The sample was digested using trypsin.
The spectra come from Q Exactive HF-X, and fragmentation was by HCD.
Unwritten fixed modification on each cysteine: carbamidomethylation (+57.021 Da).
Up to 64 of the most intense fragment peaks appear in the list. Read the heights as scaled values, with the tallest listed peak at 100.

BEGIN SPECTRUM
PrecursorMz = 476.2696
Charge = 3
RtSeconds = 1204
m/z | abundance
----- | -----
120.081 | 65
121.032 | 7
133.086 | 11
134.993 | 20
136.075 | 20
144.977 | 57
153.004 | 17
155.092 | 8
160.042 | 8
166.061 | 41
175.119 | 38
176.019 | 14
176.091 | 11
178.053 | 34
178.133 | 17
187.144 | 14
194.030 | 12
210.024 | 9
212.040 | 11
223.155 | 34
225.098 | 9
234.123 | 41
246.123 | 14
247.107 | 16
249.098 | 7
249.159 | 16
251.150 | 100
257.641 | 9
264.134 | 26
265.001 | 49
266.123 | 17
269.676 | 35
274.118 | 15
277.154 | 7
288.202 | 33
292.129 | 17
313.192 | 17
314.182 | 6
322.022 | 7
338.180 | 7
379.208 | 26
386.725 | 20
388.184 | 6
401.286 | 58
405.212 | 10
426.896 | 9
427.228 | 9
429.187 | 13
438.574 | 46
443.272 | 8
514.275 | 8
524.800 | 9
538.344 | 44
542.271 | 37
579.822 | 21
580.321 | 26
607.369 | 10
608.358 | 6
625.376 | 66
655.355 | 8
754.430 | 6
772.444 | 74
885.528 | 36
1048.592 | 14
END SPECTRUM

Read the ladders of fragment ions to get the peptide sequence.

Precursor (3+) at m/z 476.2696: neutral mass 1425.787 Da.

y series, reading in from the C-terminus, initial value water plus a proton (19.018):
y1 175.119: +156.101 = R
y2 288.202: +113.083 = L/I
y3 401.286: +113.084 = L/I
y4 538.344: +137.058 = H
y5 625.376: +87.032 = S
y6 772.444: +147.068 = F
y7 885.528: +113.084 = L/I
y8 1048.592: +163.064 = Y
Gap between the last y ion and the whole peptide (MH+): 378.20 = a gap of unknown composition

b series from the N-terminal end, starting value H+ (1.007):
b2 251.150: +250.143 = a mass that would fit H + L/I
b3 379.208: +128.058 = Q
b4 542.271: +163.063 = Y
b5 655.355: +113.084 = L/I

The steps fix {250.143}QYLFSHLLR, where a mass stands for residues that they leave open. Each L may be isoleucine.

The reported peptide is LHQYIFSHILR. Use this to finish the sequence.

The gap of 250.143 is LH, calculated 250.143.
Whole peptide: calculated 1425.788 Da, measured 1425.787.

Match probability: 99%
Peak annotations:
120.081	F immonium
136.075	Y immonium
175.119	y1
223.155	a2
225.098	int(SH)
249.159	int(YI-CO)
251.150	b2
264.134	int(QY-CO)
266.123	int(HQ)
269.676	y4(2+)
277.154	int(YI)
288.202	y2
292.129	int(QY)
313.192	y5(2+)
338.180	int(SHI)
379.208	b3
386.725	y6(2+)
401.286	y3
405.212	int(QYI)
429.187	int(HQY)
438.574	y10(3+)
443.272	y7(2+)
514.275	a4
524.800	y8(2+)
538.344	y4
542.271	b4
579.822	y9-H2O(2+)
580.321	y9-NH3(2+)
607.369	y5-H2O
625.376	y5
655.355	b5
754.430	y6-H2O
772.444	y6
885.528	y7
1048.592	y8